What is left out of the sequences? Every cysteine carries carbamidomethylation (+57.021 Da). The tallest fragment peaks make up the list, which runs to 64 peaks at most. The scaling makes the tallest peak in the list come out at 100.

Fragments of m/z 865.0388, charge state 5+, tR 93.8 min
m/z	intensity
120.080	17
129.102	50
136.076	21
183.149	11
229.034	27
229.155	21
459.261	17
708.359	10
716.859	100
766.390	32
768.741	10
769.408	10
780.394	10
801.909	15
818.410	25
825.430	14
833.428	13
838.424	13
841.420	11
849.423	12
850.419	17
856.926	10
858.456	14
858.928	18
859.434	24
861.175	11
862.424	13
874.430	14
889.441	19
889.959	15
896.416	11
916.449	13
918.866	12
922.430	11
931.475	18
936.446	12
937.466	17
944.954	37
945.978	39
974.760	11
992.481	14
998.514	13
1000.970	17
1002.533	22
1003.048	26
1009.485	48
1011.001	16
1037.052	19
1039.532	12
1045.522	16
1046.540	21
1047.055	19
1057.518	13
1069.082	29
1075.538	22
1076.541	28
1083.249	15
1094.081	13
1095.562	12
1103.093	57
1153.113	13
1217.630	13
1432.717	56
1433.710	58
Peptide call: KESISVSSEQLAQFRSLLSNVEGDNAVPMQHNNRPTQPL
Assignment confidence: 90%
Lower-ranked matches: -
Calculated mass: 4320.1557 Da | Mass error: +0.4 ppm | Explained intensity: 54% | Bonds covered: 14 of 38 | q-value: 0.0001 | From protein: Carbonic anhydrase 1 (CA1, P00915) | Observed mass: 4320.158 Da
Peaks accounted for:
- 120.080: imm. F
- 229.155: y2
- 708.359: y12-17^2+
- 716.859: y12^2+
- 766.390: y13^2+
- 768.741: b21^3+
- 801.909: y14^2+
- 818.410: b8
- 850.419: y15-17^2+
- 858.928: y15^2+
- 859.434: y15^2+ M+1
- 889.441: b16^2+
- 916.449: y16^2+
- 936.446: y17-17^2+
- 944.954: y17^2+
- 1000.970: y18-17^2+
- 1002.533: b18^2+
- 1009.485: y18^2+
- 1037.052: b19-18^2+
- 1057.518: b10-18
- 1075.538: b10
- 1076.541: y9
- 1094.081: b20-18^2+
- 1103.093: b20^2+
- 1432.717: y12
- 1433.710: y12 M+1

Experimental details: The sample derives from Homo sapiens. Conditions of this sample: material: frontal cortex; clinical group: Alzheimer's disease. The enzyme used for digestion was Lys-N. For these measurements the instrument was Orbitrap Eclipse and fragmentation was done by HCD.